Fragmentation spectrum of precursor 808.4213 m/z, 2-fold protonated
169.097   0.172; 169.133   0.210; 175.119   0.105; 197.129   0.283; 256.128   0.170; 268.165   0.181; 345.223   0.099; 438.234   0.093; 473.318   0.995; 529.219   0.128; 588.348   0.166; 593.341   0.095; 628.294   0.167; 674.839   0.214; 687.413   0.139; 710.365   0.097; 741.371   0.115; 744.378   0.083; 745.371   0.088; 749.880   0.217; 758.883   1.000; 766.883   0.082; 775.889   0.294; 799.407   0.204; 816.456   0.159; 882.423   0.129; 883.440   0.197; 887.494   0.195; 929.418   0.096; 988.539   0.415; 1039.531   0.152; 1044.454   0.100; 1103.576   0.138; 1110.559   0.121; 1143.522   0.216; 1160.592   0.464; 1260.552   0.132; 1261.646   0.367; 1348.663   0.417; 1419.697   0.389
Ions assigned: 473.318 [y4+], 588.348 [y5+], 687.413 [y6+], 816.456 [y7+], 887.494 [y8+], 988.539 [y9+], 1103.576 [y10+], 1160.592 [y11+], 1261.646 [y12+], 1348.663 [y13+], 674.839 [y13++], 1419.697 [y14+], 710.365 [y14++], 758.883 [y15++], 197.129 [b2+], 268.165 [b3+], 628.294 [b7+], 929.418 [b10+], 1143.522 [b12+], 749.880 [y15-H2O++], 438.234 [b5-H2O+], 169.133 [a2+], 799.407 [parent-H2O++], 169.097 [PA internal], 256.128 [PAS internal]
First choice: VPASTGDTAEVDIRGK
Certainty: 0.99
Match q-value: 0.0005 | Precursor neutral mass: 1614.828 Da

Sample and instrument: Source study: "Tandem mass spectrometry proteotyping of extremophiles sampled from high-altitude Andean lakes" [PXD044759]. Sample details: organism: unclassified Chromatiaceae bacterium; strain: isolate SS13; material: cells. Protein cleavage by trypsin. Instrument: Q Exactive HF.